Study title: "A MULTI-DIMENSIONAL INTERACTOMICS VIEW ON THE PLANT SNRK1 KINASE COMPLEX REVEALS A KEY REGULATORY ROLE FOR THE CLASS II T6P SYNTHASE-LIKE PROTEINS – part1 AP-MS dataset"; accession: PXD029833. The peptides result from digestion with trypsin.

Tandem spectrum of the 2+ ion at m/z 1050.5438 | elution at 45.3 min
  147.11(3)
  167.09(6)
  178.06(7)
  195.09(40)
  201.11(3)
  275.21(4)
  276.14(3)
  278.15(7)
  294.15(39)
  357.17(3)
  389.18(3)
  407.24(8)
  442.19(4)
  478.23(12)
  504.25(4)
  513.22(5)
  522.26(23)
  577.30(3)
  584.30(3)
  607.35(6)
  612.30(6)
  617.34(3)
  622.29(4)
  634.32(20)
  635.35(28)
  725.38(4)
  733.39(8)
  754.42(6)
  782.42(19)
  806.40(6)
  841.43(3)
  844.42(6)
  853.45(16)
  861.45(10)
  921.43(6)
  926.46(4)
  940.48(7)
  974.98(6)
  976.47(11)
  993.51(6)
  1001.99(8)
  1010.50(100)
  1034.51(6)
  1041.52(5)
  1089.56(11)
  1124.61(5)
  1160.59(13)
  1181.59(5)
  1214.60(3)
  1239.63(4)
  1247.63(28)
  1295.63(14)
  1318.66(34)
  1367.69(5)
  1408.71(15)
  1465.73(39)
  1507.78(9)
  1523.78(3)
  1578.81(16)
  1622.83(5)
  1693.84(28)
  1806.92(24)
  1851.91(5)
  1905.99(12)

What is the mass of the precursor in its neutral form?
Using (m/z − 1.00728) × 2, the mass is 2099.073 Da.

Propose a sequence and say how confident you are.
1) GHVLDLFASALDQVGVAEMK (99%)

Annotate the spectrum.
147.11,y1+
167.09,a2+
195.09,b2+
276.14,b3-H2O+
278.15,y2+
294.15,b3+
357.17,int(LDQ)
389.18,y3-H2O+
407.24,b4+
478.23,y4+
504.25,b5-H2O+
522.26,b5+
577.30,y5+
607.35,a6+
617.34,b6-H2O+
634.32,y6+
635.35,b6+
733.39,y7+
754.42,a7+
782.42,b7+
844.42,y8-NH3+
853.45,b8+
861.45,y8+
940.48,b9+
976.47,y9+
993.51,b10-H2O+
1089.56,y10+
1124.61,b11+
1160.59,y11+
1239.63,b12+
1247.63,y12+
1318.66,y13+
1367.69,b13+
1465.73,y14+
1523.78,b15+
1578.81,y15+
1622.83,b16+
1693.84,y16+
1806.92,y17+
1905.99,y18+

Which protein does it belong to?
Protein transport protein SEC23 E (SEC23E, Q9LUG1), residues 345 to 364 (shared; other genes: 8).